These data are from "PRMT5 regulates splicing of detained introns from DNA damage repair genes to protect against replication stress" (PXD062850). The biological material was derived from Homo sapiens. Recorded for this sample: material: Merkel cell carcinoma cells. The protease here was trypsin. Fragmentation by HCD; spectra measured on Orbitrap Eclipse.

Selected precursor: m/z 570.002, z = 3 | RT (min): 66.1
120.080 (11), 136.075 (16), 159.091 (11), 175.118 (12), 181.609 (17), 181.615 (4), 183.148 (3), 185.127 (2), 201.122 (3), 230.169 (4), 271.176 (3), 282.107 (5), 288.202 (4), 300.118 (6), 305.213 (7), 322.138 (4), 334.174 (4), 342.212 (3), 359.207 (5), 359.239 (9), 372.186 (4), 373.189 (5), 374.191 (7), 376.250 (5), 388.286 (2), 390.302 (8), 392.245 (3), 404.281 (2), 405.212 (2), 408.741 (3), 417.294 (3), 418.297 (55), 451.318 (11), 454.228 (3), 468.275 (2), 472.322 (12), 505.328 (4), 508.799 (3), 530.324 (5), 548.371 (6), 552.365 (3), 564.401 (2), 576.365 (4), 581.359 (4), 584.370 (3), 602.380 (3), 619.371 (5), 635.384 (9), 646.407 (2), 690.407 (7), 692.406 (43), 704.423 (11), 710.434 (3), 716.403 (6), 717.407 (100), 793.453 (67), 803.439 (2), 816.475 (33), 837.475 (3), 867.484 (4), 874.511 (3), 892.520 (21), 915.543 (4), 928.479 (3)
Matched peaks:
| m/z | ion |
|---|---|
| 175.118 | y1 |
| 288.202 | y2 |
| 359.239 | y3 |
| 472.322 | y4 |
| 635.384 | y5 |
| 692.406 | y6 |
| 793.453 | y7 |
| 892.520 | y8 |
| 418.297 | b1 |
| 602.380 | b3 |
| 717.407 | b4 |
| 816.475 | b5 |
| 915.543 | b6 |
| 271.176 | y2-NH3 |
| 342.212 | y3-NH3 |
| 874.511 | y8-H2O |
| 584.370 | b3-H2O |
| 390.302 | a1 |
| 185.127 | internal LA |
| 201.122 | internal VT |
| 282.107 | internal PSD-H2O |
| 300.118 | internal PSD |
| 322.138 | internal TGY |
| 334.174 | internal GYL |
| 405.212 | internal GYLA |
| 136.075 | imm Y |
| 305.213 | whole tag |
Putative IDs:
* [TMTpro]-LPSDVVTGYLALR 99%
Share of listed intensity explained: 71%; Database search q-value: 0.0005; Organism: Homo sapiens; Neutral mass: 1706.984 Da; Stretches of unproven order: P2-S3